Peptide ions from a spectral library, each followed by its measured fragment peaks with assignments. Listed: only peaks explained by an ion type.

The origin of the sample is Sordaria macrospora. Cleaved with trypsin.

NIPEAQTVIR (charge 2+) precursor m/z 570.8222
86.097 ; intensité 15 (immonium L/I) | 175.121 ; intensité 3 (y1) | 199.107 ; intensité 12 (internal PE-CO) |
200.139 ; intensité 75 (a2) | 227.102 ; intensité 14 (internal PE) | 228.134 ; intensité 9 (b2) |
288.202 ; intensité 1 (y2) | 298.138 ; intensité 4 (internal PEA) | 387.268 ; intensité 2 (y3) |
426.198 ; intensité 2 (internal PEAQ) | 457.258 ; intensité 33 (y8++) | 488.319 ; intensité 6 (y4) |
616.375 ; intensité 7 (y5) | 687.414 ; intensité 39 (y6) | 816.457 ; intensité 19 (y7) |
895.500 ; intensité 4 (y8-H2O) | 896.476 ; intensité 2 (y8-NH3) | 913.510 ; intensité 100 (y8)
Match confidence: secure, 99%

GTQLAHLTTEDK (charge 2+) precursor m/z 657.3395
110.071 ; intensité 9 (immonium H) | 129.102 ; intensité 25 (y1-H2O) | 131.082 ; intensité 9 (a2) |
141.066 ; intensité 26 (b2-H2O) | 147.113 ; intensité 28 (y1) | 159.076 ; intensité 9 (b2) |
214.155 ; intensité 4 (internal QL-CO) | 230.114 ; intensité 5 (internal TQ) | 242.150 ; intensité 4 (internal QL) |
244.130 ; intensité 6 (y2-H2O) | 245.114 ; intensité 3 (y2-NH3) | 251.151 ; intensité 7 (internal HL) |
262.140 ; intensité 43 (y2) | 269.124 ; intensité 46 (b3-H2O) | 287.135 ; intensité 34 (b3) |
322.188 ; intensité 7 (internal LAH) | 372.226 ; intensité 5 (a4) | 373.172 ; intensité 8 (y3-H2O) |
391.181 ; intensité 8 (y3) | 400.220 ; intensité 12 (b4) | 422.212 ; intensité 9 (y7++) |
453.247 ; intensité 8 (b5-H2O) | 457.732 ; intensité 3 (y8++) | 471.254 ; intensité 6 (b5) |
492.229 ; intensité 19 (y4) | 514.278 ; intensité 5 (y9++) | 569.300 ; intensité 14 (y10-H2O++) |
569.792 ; intensité 17 (y10-NH3++) | 578.302 ; intensité 7 (y10++) | 580.323 ; intensité 9 (a6) |
593.277 ; intensité 38 (y5) | 608.316 ; intensité 14 (b6) | 628.827 ; intensité 6 (y11++) |
648.334 ; intensité 20 (precursor-H2O++) | 693.406 ; intensité 5 (a7) | 706.360 ; intensité 39 (y6) |
721.398 ; intensité 21 (b7) | 822.448 ; intensité 8 (b8) | 825.410 ; intensité 8 (y7-H2O) |
843.420 ; intensité 77 (y7) | 896.447 ; intensité 8 (y8-H2O) | 914.456 ; intensité 100 (y8) |
1027.539 ; intensité 48 (y9) | 1034.519 ; intensité 9 (b10-H2O) | 1052.533 ; intensité 16 (b10) |
1138.572 ; intensité 6 (y10-NH3) | 1155.587 ; intensité 4 (y10) | 1167.563 ; intensité 12 (b11)
Match confidence: secure, 99%